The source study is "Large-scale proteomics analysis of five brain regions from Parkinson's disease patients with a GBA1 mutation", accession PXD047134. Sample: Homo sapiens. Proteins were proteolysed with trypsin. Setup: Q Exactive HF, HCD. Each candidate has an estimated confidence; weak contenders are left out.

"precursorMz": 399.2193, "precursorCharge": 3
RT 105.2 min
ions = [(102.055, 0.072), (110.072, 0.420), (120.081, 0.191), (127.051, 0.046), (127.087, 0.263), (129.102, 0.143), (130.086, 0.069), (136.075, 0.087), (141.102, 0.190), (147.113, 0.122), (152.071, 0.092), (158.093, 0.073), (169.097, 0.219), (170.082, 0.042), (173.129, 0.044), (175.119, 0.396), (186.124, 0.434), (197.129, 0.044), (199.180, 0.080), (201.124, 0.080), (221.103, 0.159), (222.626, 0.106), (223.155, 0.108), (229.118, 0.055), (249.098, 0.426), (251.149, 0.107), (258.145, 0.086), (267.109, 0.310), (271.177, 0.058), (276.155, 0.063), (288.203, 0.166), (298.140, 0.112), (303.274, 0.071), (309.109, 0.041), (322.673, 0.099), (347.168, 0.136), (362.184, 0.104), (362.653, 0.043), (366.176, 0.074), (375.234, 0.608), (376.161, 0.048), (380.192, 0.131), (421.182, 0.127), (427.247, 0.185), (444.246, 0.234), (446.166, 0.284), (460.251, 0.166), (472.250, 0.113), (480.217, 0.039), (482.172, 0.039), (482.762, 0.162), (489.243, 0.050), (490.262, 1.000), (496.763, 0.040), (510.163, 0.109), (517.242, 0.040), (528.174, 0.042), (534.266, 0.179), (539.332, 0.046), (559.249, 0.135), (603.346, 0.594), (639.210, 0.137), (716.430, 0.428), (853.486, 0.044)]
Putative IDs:
1. NVEHIIDSLR (99%)
Chemical formula: C51H86N16O17; Calculated monoisotopic mass: 1194.6357 Da; Precursor mass error: +0.3 ppm; Intensity explained: 60%; Bond coverage: 7 of 9; Organism: Homo sapiens; Residues whose order the peaks leave open: N1-E3
Labelled peaks:
mz,ion
102.055,immonium E
110.072,immonium H
158.093,y1-17
173.129,internal SL-28
175.119,y1
186.124,a2
201.124,internal SL
223.155,internal HI-28
229.118,internal VE
249.098,internal EH-18
251.149,internal HI
267.109,internal EH
271.177,y2-17
288.203,y2
362.184,internal EHI-18
366.176,internal VEH
375.234,y3
380.192,internal EHI
427.247,y7^2
472.250,y4-18
480.217,b4
482.762,y8-18^2
490.262,y4
603.346,y5
716.430,y6
853.486,y7